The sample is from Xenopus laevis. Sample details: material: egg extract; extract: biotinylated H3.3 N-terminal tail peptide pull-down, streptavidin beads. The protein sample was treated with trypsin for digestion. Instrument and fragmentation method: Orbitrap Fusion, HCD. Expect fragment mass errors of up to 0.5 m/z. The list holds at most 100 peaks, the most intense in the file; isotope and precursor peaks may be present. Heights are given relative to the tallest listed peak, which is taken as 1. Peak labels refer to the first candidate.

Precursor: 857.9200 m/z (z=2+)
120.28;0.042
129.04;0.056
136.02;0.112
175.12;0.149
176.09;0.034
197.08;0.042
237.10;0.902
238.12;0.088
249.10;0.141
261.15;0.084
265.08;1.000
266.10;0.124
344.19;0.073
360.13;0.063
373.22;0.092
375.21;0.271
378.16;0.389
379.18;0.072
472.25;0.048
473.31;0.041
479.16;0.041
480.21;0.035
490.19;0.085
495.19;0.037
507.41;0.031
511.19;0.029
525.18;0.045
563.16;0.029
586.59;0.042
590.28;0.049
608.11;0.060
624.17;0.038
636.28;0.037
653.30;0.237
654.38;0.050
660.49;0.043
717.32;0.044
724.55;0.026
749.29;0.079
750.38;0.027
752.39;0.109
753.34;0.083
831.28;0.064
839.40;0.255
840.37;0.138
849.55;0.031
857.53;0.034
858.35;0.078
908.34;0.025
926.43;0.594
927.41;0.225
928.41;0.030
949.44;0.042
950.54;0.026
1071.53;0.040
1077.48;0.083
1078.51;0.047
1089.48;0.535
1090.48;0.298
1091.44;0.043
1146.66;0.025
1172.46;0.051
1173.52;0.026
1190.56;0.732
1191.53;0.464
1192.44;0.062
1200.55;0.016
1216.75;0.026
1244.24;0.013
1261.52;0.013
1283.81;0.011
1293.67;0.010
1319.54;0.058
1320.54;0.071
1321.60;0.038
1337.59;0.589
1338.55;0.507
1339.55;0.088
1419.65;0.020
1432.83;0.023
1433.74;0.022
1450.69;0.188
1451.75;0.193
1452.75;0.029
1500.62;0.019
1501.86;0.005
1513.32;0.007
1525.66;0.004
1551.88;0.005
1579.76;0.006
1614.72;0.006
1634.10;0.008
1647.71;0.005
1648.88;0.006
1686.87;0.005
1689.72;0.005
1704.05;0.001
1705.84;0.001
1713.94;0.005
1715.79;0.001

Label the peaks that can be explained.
[(175.12, "y(1) +R"), (375.21, "y(3) +SI"), (490.19, "y(4) +D"), (653.30, "y(5) +Y"), (752.39, "y(6) +V"), (839.40, "y(7) +S"), (926.43, "y(8) +S"), (1089.48, "y(9) +Y"), (1190.56, "y(10) +T"), (1337.59, "y(11) +F"), (1450.69, "y(12) +L"), (265.08, "b(2) +TY"), (378.16, "b(3) +L"), (525.18, "b(4) +F"), (472.25, "y(4)-H2O"), (636.28, "y(5)-NH3"), (908.34, "y(8)-H2O"), (1071.53, "y(9)-H2O"), (1172.46, "y(10)-H2O"), (1319.54, "y(11)-H2O"), (1320.54, "y(11)-NH3"), (1432.83, "y(12)-H2O"), (360.13, "b(3)-H2O"), (237.10, "a(2)"), (136.02, "imm(Y)"), (379.18, "b(3) 13C"), (654.38, "y(5) 13C"), (840.37, "y(7) 13C"), (927.41, "y(8) 13C"), (1090.48, "y(9) 13C"), (1191.53, "y(10) 13C"), (1321.60, "y(11)-NH3 13C"), (1338.55, "y(11) 13C"), (1451.75, "y(12) 13C")]

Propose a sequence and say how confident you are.
TYLFTYSSVYDSIR - secure

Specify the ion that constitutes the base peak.
For m/z 265.08, the assignment is b(2): the first 2 residues (TY), charge 1+.